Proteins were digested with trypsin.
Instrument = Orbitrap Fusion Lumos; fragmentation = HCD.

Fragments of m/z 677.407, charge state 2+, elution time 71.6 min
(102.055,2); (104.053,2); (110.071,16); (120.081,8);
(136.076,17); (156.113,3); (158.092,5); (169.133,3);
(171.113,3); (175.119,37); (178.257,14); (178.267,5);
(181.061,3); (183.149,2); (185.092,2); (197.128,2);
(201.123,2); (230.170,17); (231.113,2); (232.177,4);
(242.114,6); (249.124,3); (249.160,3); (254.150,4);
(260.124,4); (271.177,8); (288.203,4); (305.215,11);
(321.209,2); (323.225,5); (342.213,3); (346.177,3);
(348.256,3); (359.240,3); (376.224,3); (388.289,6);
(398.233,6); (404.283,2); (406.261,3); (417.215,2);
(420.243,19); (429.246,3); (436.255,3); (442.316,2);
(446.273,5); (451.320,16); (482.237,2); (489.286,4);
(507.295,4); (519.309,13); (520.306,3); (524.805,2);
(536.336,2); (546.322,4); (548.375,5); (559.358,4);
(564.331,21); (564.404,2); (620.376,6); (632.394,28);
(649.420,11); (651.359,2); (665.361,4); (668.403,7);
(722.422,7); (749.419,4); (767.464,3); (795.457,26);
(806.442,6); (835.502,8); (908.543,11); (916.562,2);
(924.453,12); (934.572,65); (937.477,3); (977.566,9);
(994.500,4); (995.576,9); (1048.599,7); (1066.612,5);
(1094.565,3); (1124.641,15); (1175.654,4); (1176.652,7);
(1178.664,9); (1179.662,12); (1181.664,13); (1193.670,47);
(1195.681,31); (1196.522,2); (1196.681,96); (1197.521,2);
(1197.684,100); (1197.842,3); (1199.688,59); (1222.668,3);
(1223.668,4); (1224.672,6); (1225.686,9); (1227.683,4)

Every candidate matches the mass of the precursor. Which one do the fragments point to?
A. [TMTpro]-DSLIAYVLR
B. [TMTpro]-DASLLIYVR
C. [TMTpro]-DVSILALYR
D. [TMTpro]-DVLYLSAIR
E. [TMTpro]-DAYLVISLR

D; [TMTpro]-DVLYLSAIR. How many b and y ions match? 5 for A, 3 for B, 5 for C, 15 for D and 5 for E.

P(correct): 99%
Explained peaks:
175.119  y1+
288.203  y2+
359.240  y3+
446.273  y4+
559.358  y5+
722.422  y6+
835.502  y7+
934.572  y8+
420.243  b1+
519.309  b2+
632.394  b3+
795.457  b4+
908.543  b5+
995.576  b6+
1066.612  b7+
158.092  y1-NH3+
271.177  y2-NH3+
342.213  y3-NH3+
429.246  y4-NH3+
916.562  y8-H2O+
977.566  b6-H2O+
1048.599  b7-H2O+
767.464  a4+
668.403  precursor-H2O++
376.224  VLY internal
136.076  immonium Y
305.215  intact tag